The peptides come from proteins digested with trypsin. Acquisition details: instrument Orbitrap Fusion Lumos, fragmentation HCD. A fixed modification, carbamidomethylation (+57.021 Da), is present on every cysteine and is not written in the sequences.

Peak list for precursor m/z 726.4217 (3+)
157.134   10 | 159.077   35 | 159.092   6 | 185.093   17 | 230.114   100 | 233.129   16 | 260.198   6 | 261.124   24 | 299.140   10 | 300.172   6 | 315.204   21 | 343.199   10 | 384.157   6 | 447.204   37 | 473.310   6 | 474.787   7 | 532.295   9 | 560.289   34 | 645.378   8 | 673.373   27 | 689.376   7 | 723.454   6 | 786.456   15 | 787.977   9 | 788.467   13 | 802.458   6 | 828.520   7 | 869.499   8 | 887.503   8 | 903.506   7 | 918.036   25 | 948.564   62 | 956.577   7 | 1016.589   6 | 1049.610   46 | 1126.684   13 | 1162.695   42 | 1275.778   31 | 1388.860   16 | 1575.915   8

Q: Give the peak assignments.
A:
m/z 159.077: b2
m/z 159.092: immonium W
m/z 230.114: b3
m/z 233.129: int(PY-28)
m/z 260.198: y2
m/z 261.124: int(PY)
m/z 300.172: int(WL)
m/z 315.204: a4
m/z 343.199: b4
m/z 447.204: int(PYW)
m/z 473.310: y4
m/z 474.787: y8(2+)
m/z 560.289: int(IPYW)
m/z 673.373: int(PYWLL)
m/z 689.376: int(PQHLNV)
m/z 723.454: y6
m/z 786.456: int(PYWLLL)
m/z 787.977: y13(2+)
m/z 869.499: y14(2+)
m/z 918.036: y15(2+)
m/z 948.564: y8
m/z 1049.610: y9
m/z 1162.695: y10
m/z 1275.778: y11
m/z 1388.860: y12

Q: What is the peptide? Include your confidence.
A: SAAIPYWLLLTPQHLNVIK
Estimated probability: 99%

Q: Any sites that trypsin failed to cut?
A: No site was missed.